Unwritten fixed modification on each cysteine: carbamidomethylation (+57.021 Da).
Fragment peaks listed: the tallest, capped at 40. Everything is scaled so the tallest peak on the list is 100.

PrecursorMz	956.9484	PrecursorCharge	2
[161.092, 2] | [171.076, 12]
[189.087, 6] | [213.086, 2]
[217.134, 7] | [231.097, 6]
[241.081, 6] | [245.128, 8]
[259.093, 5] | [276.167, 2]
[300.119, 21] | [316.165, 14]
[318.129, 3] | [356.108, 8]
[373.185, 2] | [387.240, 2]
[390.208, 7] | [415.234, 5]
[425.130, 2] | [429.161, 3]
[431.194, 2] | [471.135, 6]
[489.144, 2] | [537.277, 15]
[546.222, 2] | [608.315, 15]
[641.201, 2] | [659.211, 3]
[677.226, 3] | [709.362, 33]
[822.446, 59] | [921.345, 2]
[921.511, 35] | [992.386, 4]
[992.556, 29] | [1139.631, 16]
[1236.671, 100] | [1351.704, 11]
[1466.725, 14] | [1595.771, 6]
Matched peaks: 276.167 is y2, 390.208 is y3, 537.277 is y4, 608.315 is y5, 709.362 is y6, 822.446 is y7, 921.511 is y8, 992.556 is y9, 1139.631 is y10, 1236.671 is y11, 1351.704 is y12, 1466.725 is y13, 1595.771 is y14, 189.087 is b2, 318.129 is b3, 677.226 is b6, 921.345 is b8, 992.386 is b9, 373.185 is y3-17, 171.076 is b2-18, 300.119 is b3-18, 429.161 is b4-18, 659.211 is b6-18, 161.092 is a2, 213.086 is internal DP, 217.134 is internal PF-28, 231.097 is internal TE, 241.081 is internal EE-18, 245.128 is internal PF, 259.093 is internal EE, 316.165 is internal PFA, 415.234 is internal PFAV, 431.194 is internal DPFA, 489.144 is internal EEDD
Candidates:
1) STEEDDPFAVLTAFNTR 99%
Modifications: none | Formula: C83H125N21O31 | Mass error: -1.5 ppm | Explained intensity: 95% | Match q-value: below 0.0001 | Taxon: Chlamydomonas reinhardtii | Observed mass: 1911.882 Da | Stretches of unproven order: S1-T2, T16-R17

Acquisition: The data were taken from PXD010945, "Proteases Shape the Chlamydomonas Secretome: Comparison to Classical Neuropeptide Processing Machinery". Biological source: Chlamydomonas reinhardtii. Sample details: material: soluble secretome of mating gametes; extract: SDS-PAGE gel slice, tryptic digest. The proteins had been digested by trypsin. The instrument in this experiment was Orbitrap Fusion.